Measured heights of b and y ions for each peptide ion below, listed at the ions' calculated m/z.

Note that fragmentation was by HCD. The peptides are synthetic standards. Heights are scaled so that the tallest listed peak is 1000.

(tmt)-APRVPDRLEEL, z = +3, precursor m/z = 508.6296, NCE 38
132.102 ... 300 y1
261.145 ... 20 y2
277.684 ... 1000 b3 2+
301.207 ... 540 b1
327.218 ... 120 b4 2+
375.745 ... 20 b5 2+
398.260 ... 20 b2
433.258 ... 750 b6 2+
436.230 ... 100 y7 2+
511.309 ... 40 b7 2+
563.814 ... 10 y9 2+
567.851 ... 10 b8 2+
612.341 ... 180 y10 2+
632.372 ... 20 b9 2+
659.372 ... 280 y5
696.893 ... 10 b10 2+
774.399 ... 60 y6
865.509 ... 10 b6
871.452 ... 560 y7
970.520 ... 130 y8

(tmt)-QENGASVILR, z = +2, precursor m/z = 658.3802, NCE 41
175.119 ... 1000 y1
288.203 ... 130 y2
358.229 ... 370 b1
401.287 ... 70 y3
487.271 ... 240 b2
500.355 ... 50 y4
587.388 ... 70 y5
601.314 ... 140 b3
715.446 ... 180 y7
729.373 ... 380 b5
816.405 ... 890 b6
829.489 ... 360 y8
915.473 ... 620 b7
958.532 ... 300 y9
1028.557 ... 300 b8

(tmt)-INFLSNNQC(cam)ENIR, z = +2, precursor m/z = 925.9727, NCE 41
175.119 ... 820 y1
288.203 ... 200 y2
343.254 ... 700 b1
402.246 ... 370 y3
457.297 ... 1000 b2
531.289 ... 140 y4
604.366 ... 780 b3
691.319 ... 130 y5
717.450 ... 500 b4
804.482 ... 210 b5
819.378 ... 90 y6
918.525 ... 160 b6
933.421 ... 100 y7
1032.568 ... 120 b7
1047.464 ... 80 y8
1134.496 ... 220 y9
1160.626 ... 50 b8
1247.580 ... 100 y10
1394.648 ... 70 y11
1508.691 ... 110 y12

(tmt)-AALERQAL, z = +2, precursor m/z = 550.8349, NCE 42
132.102 ... 260 y1
203.139 ... 130 y2
301.207 ... 370 b1
331.198 ... 40 y3
372.244 ... 870 b2
385.740 ... 590 b5 2+
449.769 ... 130 b6 2+
485.328 ... 1000 b3
487.299 ... 370 y4
614.371 ... 760 b4
616.341 ... 140 y5
729.425 ... 130 y6
770.472 ... 140 b5
800.462 ... 240 y7

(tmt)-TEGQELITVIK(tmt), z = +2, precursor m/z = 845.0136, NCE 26
331.218 ... 100 b1
376.276 ... 1000 y1
460.260 ... 200 b2
489.360 ... 280 y2
517.282 ... 50 b3
645.341 ... 90 b4
689.476 ... 320 y4
774.383 ... 220 b5
802.560 ... 160 y5
887.467 ... 230 b6
915.644 ... 130 y6
1000.551 ... 220 b7
1044.687 ... 60 y7
1101.599 ... 110 b8
1172.745 ... 30 y8
1200.667 ... 110 b9
1229.767 ... 130 y9
1313.751 ... 200 b10
1358.809 ... 40 y10